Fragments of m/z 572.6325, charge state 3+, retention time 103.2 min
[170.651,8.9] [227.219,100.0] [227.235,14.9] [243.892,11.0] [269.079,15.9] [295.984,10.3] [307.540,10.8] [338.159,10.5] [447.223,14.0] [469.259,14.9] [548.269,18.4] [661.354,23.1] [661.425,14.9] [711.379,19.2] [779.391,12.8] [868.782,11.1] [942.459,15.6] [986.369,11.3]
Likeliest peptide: AFHIFYYLLTGAGDK (90%)
Modifications: none
Elemental formula: C84H118N18O21
Mass error: +2.2 ppm
From protein: Myosin-9a isoform X1 (myh9a, A0A8M2BD16)
Position in protein: 278-292
Organism: Danio rerio
Order taken from the database: A1-I4, F5-Y6, G11-K15
Peaks accounted for: 447.223 y(5); 548.269 y(6); 661.354 y(7); 469.259 b(4); 779.391 b(6); 942.459 b(7); 338.159 b(3)-H2O

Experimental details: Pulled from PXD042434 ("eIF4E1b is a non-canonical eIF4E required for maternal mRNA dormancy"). Origin (species): Danio rerio. Proteins were subjected to digestion with trypsin. Precursors were fragmented using HCD.